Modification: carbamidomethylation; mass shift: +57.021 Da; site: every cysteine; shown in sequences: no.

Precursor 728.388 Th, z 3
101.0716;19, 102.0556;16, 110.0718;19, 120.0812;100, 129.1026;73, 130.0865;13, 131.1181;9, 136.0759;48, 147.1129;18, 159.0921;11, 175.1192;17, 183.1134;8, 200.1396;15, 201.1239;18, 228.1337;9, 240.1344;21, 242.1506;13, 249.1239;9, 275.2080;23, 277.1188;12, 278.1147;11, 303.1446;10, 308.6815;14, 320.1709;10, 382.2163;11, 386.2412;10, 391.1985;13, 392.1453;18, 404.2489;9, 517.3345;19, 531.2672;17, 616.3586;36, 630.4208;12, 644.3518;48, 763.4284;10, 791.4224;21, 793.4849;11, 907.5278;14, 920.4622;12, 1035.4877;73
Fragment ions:
147.1129 y1
275.2080 y2
404.2489 y3
517.3345 y4
630.4208 y5
793.4849 y6
907.5278 y7
320.1709 b2
531.2672 b5
644.3518 b6
791.4224 b7
920.4622 b8
1035.4877 b9
129.1026 y1-H2O
130.0865 y1-NH3
386.2412 y3-H2O
303.1446 b2-NH3
616.3586 a6
763.4284 a7
242.1506 internal LQ
249.1239 internal FE-CO
277.1188 internal FE
278.1147 internal NY
391.1985 internal NYI
392.1453 internal FED
101.0716 imm(Q)
102.0556 imm(E)
120.0812 imm(F)
136.0759 imm(Y)
Possible identities:
1) YRGPGIFEDLQNYILEKK	high, 99%
Modifications: none | Cleavages seen: 13 of 17 | From protein: Thioredoxin-related transmembrane protein 4 (TMX4, Q9H1E5) | Protein's organism: Homo sapiens

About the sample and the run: organism=Homo sapiens. Sample conditions: material: peripheral blood mononuclear cells; treatment: untreated control; extract: cytoplasmic proteins; method: LC-MS/MS, Q Exactive. enzyme=trypsin. For these spectra the fragmentation method was HCD.